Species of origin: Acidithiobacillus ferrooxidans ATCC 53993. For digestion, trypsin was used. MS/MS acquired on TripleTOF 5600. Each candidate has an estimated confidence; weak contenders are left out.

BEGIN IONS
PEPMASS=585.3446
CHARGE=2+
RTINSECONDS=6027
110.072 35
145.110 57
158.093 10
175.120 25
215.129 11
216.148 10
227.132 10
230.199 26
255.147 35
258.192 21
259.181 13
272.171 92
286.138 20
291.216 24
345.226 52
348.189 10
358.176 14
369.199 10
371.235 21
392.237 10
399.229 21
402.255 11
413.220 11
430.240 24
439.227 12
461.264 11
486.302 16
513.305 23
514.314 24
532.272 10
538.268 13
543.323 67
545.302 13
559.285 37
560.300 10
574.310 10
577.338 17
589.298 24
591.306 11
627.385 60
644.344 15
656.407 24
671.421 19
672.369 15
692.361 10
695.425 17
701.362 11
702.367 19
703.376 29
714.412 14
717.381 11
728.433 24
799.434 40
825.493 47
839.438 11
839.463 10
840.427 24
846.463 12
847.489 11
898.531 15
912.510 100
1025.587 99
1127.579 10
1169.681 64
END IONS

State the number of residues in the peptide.
Residues: 9.

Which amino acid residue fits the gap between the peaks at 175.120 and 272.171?
The step is 97.051; proline (P) has residue mass 97.053 and matches it.

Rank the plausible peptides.
(+144.10)-ILGDIIEPR (near certain)

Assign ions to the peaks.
{"912.510": "y8", "272.171": "y2", "543.323": "b4", "627.385": "y5", "145.110": "whole tag", "799.434": "y7", "255.147": "y2-NH3", "230.199": "a1", "175.120": "y1", "656.407": "b5", "258.192": "b1", "286.138": "int. LGD", "898.531": "b7", "158.093": "y1-NH3"}

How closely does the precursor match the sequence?
The computed m/z is 585.3542; the error is therefore -16.3 ppm.